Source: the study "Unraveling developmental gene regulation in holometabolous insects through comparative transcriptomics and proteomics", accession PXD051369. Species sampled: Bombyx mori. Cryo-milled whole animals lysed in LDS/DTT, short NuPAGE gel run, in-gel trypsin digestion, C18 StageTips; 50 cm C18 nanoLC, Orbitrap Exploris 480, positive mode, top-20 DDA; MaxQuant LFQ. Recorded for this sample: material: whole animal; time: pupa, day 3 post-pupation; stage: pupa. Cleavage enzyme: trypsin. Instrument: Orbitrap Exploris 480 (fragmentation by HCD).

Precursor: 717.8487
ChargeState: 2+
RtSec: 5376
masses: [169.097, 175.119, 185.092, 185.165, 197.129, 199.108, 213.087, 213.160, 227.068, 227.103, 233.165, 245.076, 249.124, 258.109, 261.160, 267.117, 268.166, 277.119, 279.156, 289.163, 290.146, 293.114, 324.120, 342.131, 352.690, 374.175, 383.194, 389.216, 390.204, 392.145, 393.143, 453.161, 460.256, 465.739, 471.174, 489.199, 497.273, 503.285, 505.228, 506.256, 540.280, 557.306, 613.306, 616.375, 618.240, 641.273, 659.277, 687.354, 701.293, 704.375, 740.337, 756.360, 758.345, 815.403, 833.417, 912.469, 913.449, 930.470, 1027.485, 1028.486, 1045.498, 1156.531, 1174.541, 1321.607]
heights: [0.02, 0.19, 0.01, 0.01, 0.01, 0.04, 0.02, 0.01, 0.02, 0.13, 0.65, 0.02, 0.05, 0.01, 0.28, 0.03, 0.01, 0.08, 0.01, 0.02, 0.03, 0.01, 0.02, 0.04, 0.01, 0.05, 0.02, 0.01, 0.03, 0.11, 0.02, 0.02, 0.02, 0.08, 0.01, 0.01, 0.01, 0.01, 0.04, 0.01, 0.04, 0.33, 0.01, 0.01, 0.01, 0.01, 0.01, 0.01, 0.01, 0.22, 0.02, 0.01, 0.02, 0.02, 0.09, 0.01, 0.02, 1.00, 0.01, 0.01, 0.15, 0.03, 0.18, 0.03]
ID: LFEDPEFPAVDR [confident, 99%]
Mods: none | Formula: C66H95N15O21 | Intensity explained: 92% | Residues whose order the peaks leave open: none
Assigned peaks:
internal-PA: 169.10
y_1+: 175.12
internal-DP-CO: 185.09
internal-PE-CO: 199.11
internal-DP: 213.09
internal-ED-H2O: 227.07
internal-PE: 227.10
a_2+: 233.17
internal-ED: 245.08
internal-FE-CO: 249.12
b_2+: 261.16
internal-PAV: 268.17
internal-FE: 277.12
y_2+: 290.15
internal-EDP-H2O: 324.12
internal-EDP: 342.13
y_6++: 352.69
internal-PEF: 374.18
internal-PAVD: 383.19
y_3+: 389.22
b_3+: 390.20
internal-FED: 392.15
y_4+: 460.26
y_8++: 465.74
internal-EDPE: 471.17
internal-FEDP: 489.20
b_4+: 505.23
y_5-NH3+: 540.28
y_5+: 557.31
y_6-NH3+: 687.35
y_6+: 704.38
y_7-H2O+: 815.40
y_7+: 833.42
y_8-NH3+: 913.45
y_8+: 930.47
y_9-H2O+: 1027.49
y_9-H2O+ isotope: 1028.49
y_9+: 1045.50
y_10-H2O+: 1156.53
y_10+: 1174.54
y_11+: 1321.61